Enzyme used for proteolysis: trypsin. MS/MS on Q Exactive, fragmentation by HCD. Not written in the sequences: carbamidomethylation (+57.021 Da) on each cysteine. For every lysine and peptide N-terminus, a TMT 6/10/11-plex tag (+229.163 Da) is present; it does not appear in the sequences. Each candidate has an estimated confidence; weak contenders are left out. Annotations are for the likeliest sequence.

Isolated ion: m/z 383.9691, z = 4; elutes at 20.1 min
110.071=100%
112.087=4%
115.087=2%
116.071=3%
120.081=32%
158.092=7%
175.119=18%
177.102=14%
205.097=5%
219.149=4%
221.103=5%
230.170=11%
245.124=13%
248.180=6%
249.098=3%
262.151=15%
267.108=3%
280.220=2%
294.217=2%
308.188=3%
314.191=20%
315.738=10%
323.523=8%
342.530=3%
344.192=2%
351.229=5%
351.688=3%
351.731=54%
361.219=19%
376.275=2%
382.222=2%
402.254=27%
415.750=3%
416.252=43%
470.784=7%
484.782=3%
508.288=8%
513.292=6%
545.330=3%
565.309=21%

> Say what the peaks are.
{"110.071": "imm(H)", "112.087": "imm(R-17)", "120.081": "imm(F)", "158.092": "y1-17", "175.119": "y1", "177.102": "int(GF-28)", "205.097": "int(GF)", "230.170": "cleaved tag", "245.124": "y2-17", "249.098": "int(EH-18)", "262.151": "y2", "267.108": "int(EH)", "294.217": "b1^2", "323.523": "b4^3", "342.530": "b5^3", "344.192": "y3-17", "351.688": "y6^2", "351.731": "b2^2", "361.219": "y3", "416.252": "b3^2", "484.782": "b4^2", "508.288": "y4", "513.292": "b5^2", "565.309": "y5"}

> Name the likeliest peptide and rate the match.
KDEHGFVSR, probability 99%

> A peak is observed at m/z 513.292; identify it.
The ion observed at m/z 513.292 is b5^2. It represents the first 5 residues (KDEHG), charge 2+.

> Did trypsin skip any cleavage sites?
It contains 1, located after K1.

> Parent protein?
Heat shock protein beta-1 (HSPB1, I3K4I1), residues 137 to 145.